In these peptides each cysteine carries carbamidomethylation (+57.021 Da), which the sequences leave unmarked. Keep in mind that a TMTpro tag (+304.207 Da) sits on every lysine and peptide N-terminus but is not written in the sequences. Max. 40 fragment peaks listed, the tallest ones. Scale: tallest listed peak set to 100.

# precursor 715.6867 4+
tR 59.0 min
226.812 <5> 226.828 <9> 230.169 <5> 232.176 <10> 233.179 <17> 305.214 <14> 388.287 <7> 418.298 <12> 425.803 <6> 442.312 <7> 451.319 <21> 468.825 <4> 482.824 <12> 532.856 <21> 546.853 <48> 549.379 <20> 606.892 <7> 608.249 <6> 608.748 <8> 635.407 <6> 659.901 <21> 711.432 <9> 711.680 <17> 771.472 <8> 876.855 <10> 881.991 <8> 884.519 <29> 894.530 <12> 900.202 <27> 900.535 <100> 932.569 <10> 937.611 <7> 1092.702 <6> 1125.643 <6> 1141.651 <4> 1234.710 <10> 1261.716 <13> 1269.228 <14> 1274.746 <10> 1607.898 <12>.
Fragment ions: 451.319 (y1 +K) | 442.312 (y2^2 +K) | 549.379 (y4^2 +TI) | 606.892 (y5^2 +D) | 771.472 (y8^2 +LSE) | 884.519 (y10^2 +PE) | 418.298 (b1 +L) | 425.803 (b2^2 +K) | 482.824 (b3^2 +N) | 1092.702 (b4 +Q) | 546.853 (b4^2) | 659.901 (b6^2 +PE) | 881.991 (b10^2) | 711.432 (precursor-17^4) | 305.214 (whole tag) | 711.680 (precursor-17^4 M+1)
Peptide candidates:
* LKNQPELSEDTIKK - 99%
PTMs: only the fixed ones; Precursor mass error: -1.6 ppm; Cleavages seen: 9 of 13; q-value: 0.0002; Neutral mass: 2858.718 Da; Residues whose order the peaks leave open: P5-E6, L7-E9, T11-I12

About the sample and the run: The digest was prepared with trypsin. Spectra were acquired on Orbitrap Fusion Lumos.